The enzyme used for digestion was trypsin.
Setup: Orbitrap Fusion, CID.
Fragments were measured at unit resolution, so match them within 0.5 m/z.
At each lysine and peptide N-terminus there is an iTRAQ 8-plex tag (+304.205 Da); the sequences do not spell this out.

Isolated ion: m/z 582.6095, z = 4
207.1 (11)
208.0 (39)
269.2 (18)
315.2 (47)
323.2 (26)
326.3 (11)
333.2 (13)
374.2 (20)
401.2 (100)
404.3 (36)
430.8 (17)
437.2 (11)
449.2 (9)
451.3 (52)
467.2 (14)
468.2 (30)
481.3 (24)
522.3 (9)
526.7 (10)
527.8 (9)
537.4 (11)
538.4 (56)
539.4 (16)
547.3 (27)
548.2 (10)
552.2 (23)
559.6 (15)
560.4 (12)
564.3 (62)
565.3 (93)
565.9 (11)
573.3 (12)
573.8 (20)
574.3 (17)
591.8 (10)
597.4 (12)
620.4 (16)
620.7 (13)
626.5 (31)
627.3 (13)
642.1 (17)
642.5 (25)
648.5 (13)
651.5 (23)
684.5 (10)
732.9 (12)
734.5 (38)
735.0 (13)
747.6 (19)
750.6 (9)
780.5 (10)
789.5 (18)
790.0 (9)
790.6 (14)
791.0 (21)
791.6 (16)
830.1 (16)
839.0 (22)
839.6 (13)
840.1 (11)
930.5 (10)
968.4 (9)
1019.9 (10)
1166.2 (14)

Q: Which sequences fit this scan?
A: VPFVLTQDFLIVISK
Match confidence: 0.99
Alternative assignments: none

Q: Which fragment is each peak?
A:
y2: 538.4
y1: 451.3
y10 2+: 734.5
b1: 404.3
y3: 651.5
b12 2+: 839.0
y11 2+: 791.0
b4: 747.6
b11 2+: 789.5
b12-H2O 2+: 830.1
y2 isotope: 539.4
b3: 648.5
b10 2+: 732.9
y3 2+: 326.3
b11-H2O 2+: 780.5
y4: 750.6